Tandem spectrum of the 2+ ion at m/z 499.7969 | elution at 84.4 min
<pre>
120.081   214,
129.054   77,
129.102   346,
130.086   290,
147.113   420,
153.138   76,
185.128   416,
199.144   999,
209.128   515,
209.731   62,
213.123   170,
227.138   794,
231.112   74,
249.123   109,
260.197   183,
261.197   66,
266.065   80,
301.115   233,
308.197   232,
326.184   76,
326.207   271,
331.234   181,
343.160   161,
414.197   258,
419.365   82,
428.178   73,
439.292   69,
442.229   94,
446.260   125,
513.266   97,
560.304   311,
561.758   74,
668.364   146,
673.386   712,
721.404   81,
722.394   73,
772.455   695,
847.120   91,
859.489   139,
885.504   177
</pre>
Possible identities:
1) (+26)-ISVLNDALK, probability 0.85
Calculated monoisotopic mass: 997.5808 Da
Precursor error: -1.5 ppm
Explained intensity: 81%
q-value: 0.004
Protein match: 40S ribosomal protein S15a (AXG93_209s1160, A0A176W5G8)
Peak labels:
147.11,y1+
260.20,y2+
331.23,y3+
446.26,y4+
560.30,y5+
673.39,y6+
772.46,y7+
859.49,y8+
227.14,b2+
326.21,b3+
439.29,b4+
668.36,b6+
129.10,y1-H2O+
130.09,y1-NH3+
209.13,b2-H2O+
308.20,b3-H2O+
199.14,a2+
185.13,int(AL)
301.12,int(NDA)
343.16,int(LND)
414.20,int(LNDA)
442.23,int(VLND)

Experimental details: Source species: Marchantia polymorpha. Protein digestion was performed with trypsin. Fragment spectra were generated by HCD and measured on Orbitrap Exploris 480.